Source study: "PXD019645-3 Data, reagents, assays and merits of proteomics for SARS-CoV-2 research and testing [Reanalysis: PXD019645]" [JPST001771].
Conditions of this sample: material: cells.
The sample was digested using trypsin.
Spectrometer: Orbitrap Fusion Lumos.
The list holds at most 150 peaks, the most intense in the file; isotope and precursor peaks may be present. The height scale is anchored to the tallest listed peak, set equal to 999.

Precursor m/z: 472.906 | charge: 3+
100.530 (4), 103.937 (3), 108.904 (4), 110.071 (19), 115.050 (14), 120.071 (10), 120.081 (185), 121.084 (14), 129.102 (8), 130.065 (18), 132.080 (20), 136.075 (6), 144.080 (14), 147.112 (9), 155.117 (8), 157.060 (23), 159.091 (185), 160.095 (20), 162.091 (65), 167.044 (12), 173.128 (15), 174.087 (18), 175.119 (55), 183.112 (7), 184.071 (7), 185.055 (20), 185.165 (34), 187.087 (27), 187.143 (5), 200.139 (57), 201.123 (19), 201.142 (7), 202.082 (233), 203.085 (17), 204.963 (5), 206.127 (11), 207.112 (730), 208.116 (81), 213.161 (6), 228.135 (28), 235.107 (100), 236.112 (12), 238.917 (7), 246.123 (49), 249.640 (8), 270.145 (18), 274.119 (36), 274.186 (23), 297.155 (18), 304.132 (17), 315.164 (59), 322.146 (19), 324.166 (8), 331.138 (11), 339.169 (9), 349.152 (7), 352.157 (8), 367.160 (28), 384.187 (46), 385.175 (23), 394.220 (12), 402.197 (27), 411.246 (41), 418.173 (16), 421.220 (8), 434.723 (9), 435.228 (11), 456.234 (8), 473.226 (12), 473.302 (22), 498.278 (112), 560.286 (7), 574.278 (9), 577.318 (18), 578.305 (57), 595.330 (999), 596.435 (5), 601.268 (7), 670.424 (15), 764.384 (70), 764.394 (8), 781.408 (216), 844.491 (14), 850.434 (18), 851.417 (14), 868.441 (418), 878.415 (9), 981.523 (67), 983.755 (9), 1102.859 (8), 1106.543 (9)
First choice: SFSNISWPSHVR
How sure: 0.99
Also possible: n/a
Modified residues: none
Molecular formula: C64H93N19O18
Intensity explained: 87%
Bond coverage: 9 of 11
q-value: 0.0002
Ions assigned:
  595.33 y5
  207.11 a2
  868.44 y7
  202.08 int. SN
  781.41 y6
  159.09 W immonium
  120.08 F immonium
  498.28 y4
  235.11 b2
  208.12 a2 isotope
  764.38 y6-NH3
  981.52 y8
  315.16 int. SNI
  578.31 y5-NH3
  200.14 int. NI-CO
  175.12 y1
  246.12 int. SW-CO
  411.25 y3
  274.12 int. SW
  228.14 int. NI
  402.20 int. SNIS
  274.19 y2
  160.10 W immonium isotope
  110.07 H immonium
  201.12 int. IS
  850.43 y7-H2O
  174.09 int. SN-CO
  297.16 int. SNI-H2O
  577.32 y5-H2O
  304.13 b3-H2O
  203.09 int. SN isotope
  418.17 b4-H2O
  173.13 int. IS-CO
  121.08 F immonium isotope
  851.42 y7-NH3
  236.11 b2 isotope
  394.22 y3-NH3
  331.14 int. FSN-H2O
  206.13 y3++
  434.72 y7++
  249.64 y4++
  324.17 int. SHV
  421.22 int. PSHV
  183.11 int. IS-H2O
  349.15 int. FSN
  184.07 int. SN-H2O
  201.14 int. NI-CO isotope